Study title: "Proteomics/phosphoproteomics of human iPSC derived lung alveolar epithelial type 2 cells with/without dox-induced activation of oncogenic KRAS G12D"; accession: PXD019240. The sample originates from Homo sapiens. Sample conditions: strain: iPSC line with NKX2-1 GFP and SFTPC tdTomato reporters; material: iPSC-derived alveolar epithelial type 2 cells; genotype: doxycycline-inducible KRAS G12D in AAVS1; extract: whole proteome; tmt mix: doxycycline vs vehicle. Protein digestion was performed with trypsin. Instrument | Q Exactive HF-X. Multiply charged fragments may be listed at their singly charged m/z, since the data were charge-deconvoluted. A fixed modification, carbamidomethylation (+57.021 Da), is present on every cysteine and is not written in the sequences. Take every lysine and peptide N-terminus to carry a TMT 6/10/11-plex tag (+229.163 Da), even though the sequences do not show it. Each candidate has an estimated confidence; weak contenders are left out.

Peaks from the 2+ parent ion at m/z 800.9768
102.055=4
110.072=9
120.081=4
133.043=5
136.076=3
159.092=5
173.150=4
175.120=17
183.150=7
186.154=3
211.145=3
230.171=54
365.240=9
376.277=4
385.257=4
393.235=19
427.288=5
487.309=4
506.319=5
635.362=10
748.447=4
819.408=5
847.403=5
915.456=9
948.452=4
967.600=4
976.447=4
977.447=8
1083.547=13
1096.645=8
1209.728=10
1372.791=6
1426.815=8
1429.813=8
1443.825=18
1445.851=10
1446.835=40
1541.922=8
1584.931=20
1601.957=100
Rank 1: YIEIFKSSR
Estimated probability: 99%
Other possibilities: n/a
Chemical formula: C69[13C]8H123N15[15N]2O19
Explained intensity: 28%
Bond coverage: 5 of 8
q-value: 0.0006
Measured neutral mass: 1599.939 Da
Peaks accounted for: y1 = 175.120, b1 = 393.235, b2 = 506.319, b3 = 635.362, b4 = 748.447, a1 = 365.240, imm(E) = 102.055, imm(F) = 120.081, imm(Y) = 136.076, tag ion = 230.171